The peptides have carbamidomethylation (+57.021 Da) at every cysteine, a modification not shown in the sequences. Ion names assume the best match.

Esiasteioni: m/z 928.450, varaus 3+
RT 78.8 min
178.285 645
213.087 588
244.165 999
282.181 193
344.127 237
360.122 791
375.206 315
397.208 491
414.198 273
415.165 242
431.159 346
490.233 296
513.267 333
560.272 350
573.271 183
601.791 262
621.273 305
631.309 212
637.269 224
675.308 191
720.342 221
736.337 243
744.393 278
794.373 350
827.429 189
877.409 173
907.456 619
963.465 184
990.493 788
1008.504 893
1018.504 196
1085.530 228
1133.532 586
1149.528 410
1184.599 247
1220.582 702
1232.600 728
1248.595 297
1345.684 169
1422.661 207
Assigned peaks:
y2	244.165
y3	375.206
y4	490.233
y5	621.273
y6	720.342
y9	1018.504
y10	1133.532
y11	1232.600
y12	1345.684
b5	560.272
b7	794.373
b8	907.456
b9	1008.504
b11	1220.582
b9-H2O	990.493
internal PD	213.087
internal PLA	282.181
internal DMP	344.127
internal PDM(ox)	360.122
internal PLAD	397.208
internal DANL	414.198
internal PDM(ox)A	431.159
internal PLADYA	631.309
Rank 1: YPLADYALTPDM(ox)AIVDANLVMDMPK
Confidence: favoured
Also possible: YPLADYALTPDMAIVDANLVM(ox)DMPK [outside chance]
Protein match: Bifunctional aldehyde-alcohol dehydrogenase AdhE (adhE, P0A9Q8); Position in protein: 620-644; Organism: Escherichia coli

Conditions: Sample origin: Escherichia coli. The study develops and validates false-discovery-rate estimation for protein-protein interactions identified by crosslinking mass spectrometry in E. coli. In this dataset, complexes affinity-purified from E. coli K12 strains with endogenously SPA-tagged RpoB, NusG or YacL were crosslinked with the photoactivatable crosslinker sulfo-SDA. Crosslinked peptides were separated by size exclusion and acquired per fraction in duplicate injections to map the binding site of YacL on RNA polymerase. Anti-FLAG pulldown with TEV elution; sulfo-SDA crosslinking (50-1000 µM) with UV stimulation at 365 nm; LysC/trypsin digestion; Superdex peptide SEC fractionation; nanoLC on 50 cm EASY-Spray C18; Orbitrap Fusion Lumos DDA with HCD; xiSEARCH. Conditions of this sample: run type: fraction series; strain: K12; material: affinity pull-down eluate from cell lysate; genotype: SPA-tagged nusG; treatment: anti-FLAG pull-down, bait NusG; extract: sulfo-SDA crosslinked tryptic peptides, peptide size exclusion fraction; fraction: SEC fraction 06. Protease used: trypsin. What were the spectra measured on? Orbitrap Fusion Lumos.